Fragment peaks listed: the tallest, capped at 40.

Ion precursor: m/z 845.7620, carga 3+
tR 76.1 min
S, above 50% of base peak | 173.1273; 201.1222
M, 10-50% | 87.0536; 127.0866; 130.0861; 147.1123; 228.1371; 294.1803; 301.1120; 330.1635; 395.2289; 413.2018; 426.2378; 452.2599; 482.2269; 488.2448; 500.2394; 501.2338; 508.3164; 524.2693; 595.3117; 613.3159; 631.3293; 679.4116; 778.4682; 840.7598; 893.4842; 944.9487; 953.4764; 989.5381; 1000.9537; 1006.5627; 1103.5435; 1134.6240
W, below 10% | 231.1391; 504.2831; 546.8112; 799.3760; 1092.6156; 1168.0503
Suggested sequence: TVESTLGELNNDQGANNVK(carb)LTFK (prob. 90%)
PTMs: carbamylation on K19
Theoretical neutral mass: 2534.2613 Da
Precursor mass error: +1.1 ppm
Intensity explained: 67%
Bond coverage: 11 of 22
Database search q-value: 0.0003
Protein match: Small ribosomal subunit protein eS1 (rps3AR, I3R3R3)
Measured neutral mass: 2534.264 Da
Assignments:
87.0536 imm. N
130.0861 y1-NH3+
147.1123 y1+
173.1273 a2+
201.1222 b2+
294.1803 y2+
301.1120 int(DQG)
330.1635 b3+
395.2289 y3+
500.2394 b5-H2O+
508.3164 y4+
613.3159 b6-H2O+
631.3293 b6+
679.4116 y5+
778.4682 y6+
799.3760 b8-H2O+
989.5381 y8-NH3+
1006.5627 y8+
1103.5435 y20++
1134.6240 y10+

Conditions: Organism(s): Haloferax mediterranei ATCC 33500. Proteins were proteolysed with trypsin. The technique used to fragment the peptides was CID.